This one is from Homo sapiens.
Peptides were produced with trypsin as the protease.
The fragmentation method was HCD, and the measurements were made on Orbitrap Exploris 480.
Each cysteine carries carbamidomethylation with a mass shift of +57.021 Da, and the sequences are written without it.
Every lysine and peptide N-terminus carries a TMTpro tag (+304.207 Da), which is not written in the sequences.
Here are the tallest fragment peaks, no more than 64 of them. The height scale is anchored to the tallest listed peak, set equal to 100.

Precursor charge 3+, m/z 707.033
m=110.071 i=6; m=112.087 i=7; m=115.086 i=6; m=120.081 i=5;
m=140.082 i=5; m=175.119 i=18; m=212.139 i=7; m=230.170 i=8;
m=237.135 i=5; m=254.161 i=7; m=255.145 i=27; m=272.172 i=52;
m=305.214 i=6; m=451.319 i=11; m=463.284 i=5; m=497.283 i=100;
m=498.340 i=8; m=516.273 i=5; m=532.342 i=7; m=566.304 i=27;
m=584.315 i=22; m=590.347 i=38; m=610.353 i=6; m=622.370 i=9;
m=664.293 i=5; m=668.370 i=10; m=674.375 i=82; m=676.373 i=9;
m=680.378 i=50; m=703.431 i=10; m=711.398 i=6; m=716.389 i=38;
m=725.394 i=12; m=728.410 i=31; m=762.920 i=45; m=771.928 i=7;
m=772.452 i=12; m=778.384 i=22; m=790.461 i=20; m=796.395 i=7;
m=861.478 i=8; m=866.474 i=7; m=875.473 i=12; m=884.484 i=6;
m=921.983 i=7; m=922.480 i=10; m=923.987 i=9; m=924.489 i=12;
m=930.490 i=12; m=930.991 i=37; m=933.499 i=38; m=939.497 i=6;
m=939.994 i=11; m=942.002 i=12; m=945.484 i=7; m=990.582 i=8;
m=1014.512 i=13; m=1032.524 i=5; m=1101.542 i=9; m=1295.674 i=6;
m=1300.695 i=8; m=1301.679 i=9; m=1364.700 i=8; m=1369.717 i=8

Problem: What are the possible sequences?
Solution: GLDLSLSPRPDS(ph)PQPR, 99%

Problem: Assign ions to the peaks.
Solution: 497.283 (y4), 674.375 (prec-H3PO4+++), 272.172 (y2), 762.920 (b12-H3PO4++), 716.389 (y13-H3PO4++), 590.347 (b3), 728.410 (b11++), 566.304 (y5-H3PO4), 255.145 (y2-NH3), 778.384 (y7-H3PO4), 790.461 (b5), 175.119 (y1), 875.473 (b14-H3PO4++), 772.452 (b5-H2O), 703.431 (b4), 622.370 (b9++), 990.582 (b7), 112.087 (immonium R-NH3), 254.161 (y2-H2O), 305.214 (intact tag), 516.273 (y9-H3PO4++)

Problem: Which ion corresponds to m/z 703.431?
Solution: At m/z 703.431: b4, corresponding to the first 4 residues (GLDL), charge 1+.

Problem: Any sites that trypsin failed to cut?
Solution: No missed sites.